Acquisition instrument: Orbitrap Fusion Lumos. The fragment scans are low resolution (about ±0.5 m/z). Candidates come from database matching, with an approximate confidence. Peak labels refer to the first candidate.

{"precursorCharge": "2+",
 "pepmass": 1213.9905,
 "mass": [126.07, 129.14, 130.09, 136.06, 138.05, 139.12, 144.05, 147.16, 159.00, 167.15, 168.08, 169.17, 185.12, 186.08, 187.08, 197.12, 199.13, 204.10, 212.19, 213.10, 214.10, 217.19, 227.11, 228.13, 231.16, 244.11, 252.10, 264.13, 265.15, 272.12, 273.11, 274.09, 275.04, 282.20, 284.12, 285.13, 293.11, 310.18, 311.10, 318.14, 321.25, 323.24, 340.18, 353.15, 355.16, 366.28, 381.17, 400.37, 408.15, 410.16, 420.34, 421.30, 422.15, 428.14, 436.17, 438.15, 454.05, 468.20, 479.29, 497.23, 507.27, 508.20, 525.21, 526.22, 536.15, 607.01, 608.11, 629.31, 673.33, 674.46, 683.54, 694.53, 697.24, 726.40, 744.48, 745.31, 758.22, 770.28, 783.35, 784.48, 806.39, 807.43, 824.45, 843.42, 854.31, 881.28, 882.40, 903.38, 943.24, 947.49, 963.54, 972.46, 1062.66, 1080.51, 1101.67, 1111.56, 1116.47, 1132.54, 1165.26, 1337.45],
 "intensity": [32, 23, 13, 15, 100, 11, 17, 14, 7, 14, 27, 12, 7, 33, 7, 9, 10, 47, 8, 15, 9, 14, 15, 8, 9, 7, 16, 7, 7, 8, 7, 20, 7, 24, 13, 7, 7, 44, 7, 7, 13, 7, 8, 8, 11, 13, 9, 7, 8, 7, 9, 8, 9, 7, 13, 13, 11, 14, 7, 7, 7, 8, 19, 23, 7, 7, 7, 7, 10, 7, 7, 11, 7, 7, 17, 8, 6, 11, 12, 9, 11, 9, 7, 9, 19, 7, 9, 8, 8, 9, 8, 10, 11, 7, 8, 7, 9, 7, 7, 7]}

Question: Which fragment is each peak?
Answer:
147.16  y1+ +K
310.18  y2+ +Y
526.22  y4+ +SE
673.33  y5+ +F
744.48  y6+ +A
843.42  y7+ +V
972.46  y8+ +E
1101.67  y9+ +E
340.18  b3+ +DGS(ph)
129.14  y1-H2O+
293.11  y2-NH3+
422.15  y3-NH3+
508.20  y4-H2O+
726.40  y6-H2O+
454.05  b5-H3PO4+
525.21  b6-H3PO4+
854.31  y14++ or y15-H3PO4++
136.06  imm. Y
745.31  y6+ isotope

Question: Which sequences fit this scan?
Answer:
1. DGS(ph)PDAPAT(ph)PEKEEVAFSEYK, 0.99

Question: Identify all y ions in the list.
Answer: y1, y2, y4, y5, y6, y7, y8 and y9.

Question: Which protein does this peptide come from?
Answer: Microtubule-associated protein 2 (Map2, P20357), residues 1350 to 1370.

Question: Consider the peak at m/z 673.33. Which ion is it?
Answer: Assignment for m/z 673.33: y5+, i.e. the last 5 residues (FSEYK), charge 1+.